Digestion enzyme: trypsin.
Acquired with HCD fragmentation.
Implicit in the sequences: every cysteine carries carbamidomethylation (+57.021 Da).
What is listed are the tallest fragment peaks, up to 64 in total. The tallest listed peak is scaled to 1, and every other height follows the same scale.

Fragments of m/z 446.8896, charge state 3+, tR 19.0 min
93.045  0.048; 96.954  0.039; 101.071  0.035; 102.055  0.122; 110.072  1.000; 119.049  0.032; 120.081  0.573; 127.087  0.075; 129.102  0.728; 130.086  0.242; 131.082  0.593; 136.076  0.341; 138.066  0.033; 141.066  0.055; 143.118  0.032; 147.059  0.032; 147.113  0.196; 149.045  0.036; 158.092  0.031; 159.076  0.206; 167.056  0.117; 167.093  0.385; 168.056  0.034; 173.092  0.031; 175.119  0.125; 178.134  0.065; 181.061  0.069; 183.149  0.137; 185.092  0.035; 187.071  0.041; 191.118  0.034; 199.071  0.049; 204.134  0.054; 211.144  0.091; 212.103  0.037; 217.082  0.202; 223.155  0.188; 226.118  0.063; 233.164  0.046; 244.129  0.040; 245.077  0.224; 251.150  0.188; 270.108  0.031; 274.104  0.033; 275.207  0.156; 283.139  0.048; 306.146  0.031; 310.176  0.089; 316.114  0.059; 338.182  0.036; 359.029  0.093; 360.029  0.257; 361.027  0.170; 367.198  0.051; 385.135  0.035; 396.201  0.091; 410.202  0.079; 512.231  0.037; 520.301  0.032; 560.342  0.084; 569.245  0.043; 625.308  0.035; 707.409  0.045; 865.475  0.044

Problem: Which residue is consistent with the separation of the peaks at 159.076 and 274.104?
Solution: Observed difference: 115.028. Matching residue: aspartate (D). Residue mass: 115.027.

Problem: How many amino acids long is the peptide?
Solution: Residues: 13.

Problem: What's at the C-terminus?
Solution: It is lysine (K).

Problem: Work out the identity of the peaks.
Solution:
* 147.113 = y1 +K
* 275.207 = y2 +K
* 560.342 = y5 +IGD
* 707.409 = y6 +F
* 865.475 = y8 +SA
* 159.076 = b2 +SA
* 274.104 = b3 +D
* 129.102 = y1-H2O
* 130.086 = y1-NH3
* 141.066 = b2-H2O
* 385.135 = b4-H2O
* 131.082 = a2
* 306.146 = internal SAF
* 316.114 = internal ADE
* 102.055 = imm E
* 120.081 = imm F

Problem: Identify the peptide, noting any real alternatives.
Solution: SADEASAFIGDKK (high)